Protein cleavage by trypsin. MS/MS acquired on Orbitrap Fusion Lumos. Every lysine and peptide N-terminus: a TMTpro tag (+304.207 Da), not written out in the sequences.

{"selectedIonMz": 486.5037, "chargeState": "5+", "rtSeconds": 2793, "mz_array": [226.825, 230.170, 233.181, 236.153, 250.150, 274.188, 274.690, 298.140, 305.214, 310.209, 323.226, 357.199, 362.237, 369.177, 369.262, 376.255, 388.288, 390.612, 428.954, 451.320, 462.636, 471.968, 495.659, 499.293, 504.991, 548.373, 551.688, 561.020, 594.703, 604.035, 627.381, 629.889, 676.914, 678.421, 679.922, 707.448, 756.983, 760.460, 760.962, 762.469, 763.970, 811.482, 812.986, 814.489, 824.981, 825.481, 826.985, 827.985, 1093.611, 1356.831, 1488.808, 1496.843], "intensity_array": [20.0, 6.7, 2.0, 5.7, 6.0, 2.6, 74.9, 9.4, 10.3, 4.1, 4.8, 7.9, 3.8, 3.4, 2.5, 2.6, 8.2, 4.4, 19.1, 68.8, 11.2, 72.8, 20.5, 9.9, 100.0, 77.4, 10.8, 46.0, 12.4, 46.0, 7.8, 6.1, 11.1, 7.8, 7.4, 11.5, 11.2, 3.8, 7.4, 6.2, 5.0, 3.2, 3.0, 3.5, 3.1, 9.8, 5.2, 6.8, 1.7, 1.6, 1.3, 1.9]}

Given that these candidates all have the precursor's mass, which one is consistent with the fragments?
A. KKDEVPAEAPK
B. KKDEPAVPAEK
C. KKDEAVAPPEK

A
The number of matched b and y ions is 13 for A, 7 for B and 6 for C.

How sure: 99%
Fragment assignments: b5^3 = 504.991 | y2 = 548.373 | y2^2 = 274.690 | b4^3 = 471.968 | y1 = 451.320 | b8^3 = 604.035 | b7^3 = 561.020 | b3^3 = 428.954 | b4^2 = 707.448 | b5^2 = 756.983 | whole tag = 305.214 | int PAE = 298.140 | b2^3 = 390.612 | y3^2 = 310.209 | int PAEA = 369.177 | b1^2 = 369.262